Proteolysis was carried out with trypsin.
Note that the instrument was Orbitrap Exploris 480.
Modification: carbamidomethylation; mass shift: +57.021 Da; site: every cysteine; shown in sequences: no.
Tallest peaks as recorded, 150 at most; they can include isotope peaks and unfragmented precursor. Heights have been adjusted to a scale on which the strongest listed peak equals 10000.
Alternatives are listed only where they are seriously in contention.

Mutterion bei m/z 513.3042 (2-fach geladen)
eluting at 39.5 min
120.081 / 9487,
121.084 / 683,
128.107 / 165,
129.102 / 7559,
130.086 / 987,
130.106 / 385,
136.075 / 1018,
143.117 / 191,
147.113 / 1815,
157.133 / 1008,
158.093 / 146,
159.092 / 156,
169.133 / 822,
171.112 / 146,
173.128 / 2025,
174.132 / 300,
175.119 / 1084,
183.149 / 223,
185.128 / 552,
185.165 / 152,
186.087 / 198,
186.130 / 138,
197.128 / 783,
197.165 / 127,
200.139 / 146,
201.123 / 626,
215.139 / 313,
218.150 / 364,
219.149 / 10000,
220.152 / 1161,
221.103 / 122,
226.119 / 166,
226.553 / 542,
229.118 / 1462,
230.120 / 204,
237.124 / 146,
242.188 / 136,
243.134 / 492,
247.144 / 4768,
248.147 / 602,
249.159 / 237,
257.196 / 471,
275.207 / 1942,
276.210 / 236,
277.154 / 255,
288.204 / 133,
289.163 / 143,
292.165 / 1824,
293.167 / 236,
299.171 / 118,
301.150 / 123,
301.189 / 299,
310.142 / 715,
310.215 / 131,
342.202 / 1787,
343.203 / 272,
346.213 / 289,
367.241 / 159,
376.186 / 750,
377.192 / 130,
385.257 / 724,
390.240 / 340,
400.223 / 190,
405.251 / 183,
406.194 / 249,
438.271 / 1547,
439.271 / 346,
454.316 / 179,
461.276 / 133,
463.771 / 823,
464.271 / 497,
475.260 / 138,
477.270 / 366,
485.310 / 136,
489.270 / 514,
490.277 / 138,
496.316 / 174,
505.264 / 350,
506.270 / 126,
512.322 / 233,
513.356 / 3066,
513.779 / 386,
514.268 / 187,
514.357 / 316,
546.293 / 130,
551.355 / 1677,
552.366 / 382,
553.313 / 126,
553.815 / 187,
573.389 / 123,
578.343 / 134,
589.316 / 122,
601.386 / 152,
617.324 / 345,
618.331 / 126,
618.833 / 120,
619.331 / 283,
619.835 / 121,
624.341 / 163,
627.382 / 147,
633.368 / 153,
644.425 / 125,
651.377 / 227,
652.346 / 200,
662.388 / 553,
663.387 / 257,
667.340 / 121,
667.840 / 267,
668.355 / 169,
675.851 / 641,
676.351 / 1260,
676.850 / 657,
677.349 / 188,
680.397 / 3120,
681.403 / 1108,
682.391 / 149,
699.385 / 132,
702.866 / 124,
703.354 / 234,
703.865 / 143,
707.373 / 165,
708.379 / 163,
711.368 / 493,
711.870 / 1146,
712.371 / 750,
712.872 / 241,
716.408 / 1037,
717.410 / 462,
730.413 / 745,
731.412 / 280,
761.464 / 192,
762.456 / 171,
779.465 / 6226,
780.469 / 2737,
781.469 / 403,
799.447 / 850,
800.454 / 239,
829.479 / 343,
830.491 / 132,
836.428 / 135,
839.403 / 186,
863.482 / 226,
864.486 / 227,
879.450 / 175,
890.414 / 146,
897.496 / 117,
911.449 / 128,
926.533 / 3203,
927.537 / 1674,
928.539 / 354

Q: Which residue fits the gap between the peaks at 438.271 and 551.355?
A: Delta = 113.084; match: leucine or isoleucine (L/I) (residue mass 113.084).

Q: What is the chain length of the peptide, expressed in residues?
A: Length: 8 residues.

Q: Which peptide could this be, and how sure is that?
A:
- VFVELYKK - almost certain

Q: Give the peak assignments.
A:
m/z 120.081: imm F
m/z 121.084: imm F 13C
m/z 129.102: y1-H2O
m/z 130.086: y1-NH3
m/z 130.106: y1-H2O 13C
m/z 136.075: imm Y
m/z 147.113: y1
m/z 201.123: int(VE-CO)
m/z 215.139: int(EL-CO)
m/z 219.149: a2
m/z 220.152: a2 13C
m/z 229.118: int(VE)
m/z 230.120: int(VE) 13C
m/z 243.134: int(EL)
m/z 247.144: b2
m/z 248.147: b2 13C
m/z 249.159: int(LY-CO)
m/z 257.196: y2-H2O
m/z 275.207: y2
m/z 276.210: y2 13C
m/z 277.154: int(LY)
m/z 292.165: int(YK)
m/z 293.167: int(YK) 13C
m/z 342.202: int(VEL)
m/z 343.203: int(VEL) 13C
m/z 346.213: b3
m/z 376.186: int(FVE)
m/z 377.192: int(FVE) 13C
m/z 390.240: y6^2
m/z 405.251: int(LYK)
m/z 406.194: int(ELY)
m/z 438.271: y3
m/z 439.271: y3 13C
m/z 463.771: y7^2
m/z 464.271: y7^2 13C
m/z 489.270: int(FVEL)
m/z 490.277: int(FVEL) 13C
m/z 505.264: int(VELY)
m/z 506.270: int(VELY) 13C
m/z 551.355: y4
m/z 662.388: y5-H2O
m/z 663.387: y5-H2O 13C
m/z 680.397: y5
m/z 681.403: y5 13C
m/z 779.465: y6
m/z 780.469: y6 13C
m/z 781.469: y6 13C2
m/z 926.533: y7
m/z 927.537: y7 13C
m/z 928.539: y7 13C2

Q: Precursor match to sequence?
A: The expected m/z is 513.3051, making the error -1.8 ppm.

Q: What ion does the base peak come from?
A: The ion observed at m/z 219.149 is a2. It represents the first 2 residues (VF), charge 1+, minus CO.

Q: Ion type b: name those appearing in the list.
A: b2 and b3.

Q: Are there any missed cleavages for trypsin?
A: Missed cleavage count: 1; located after K7.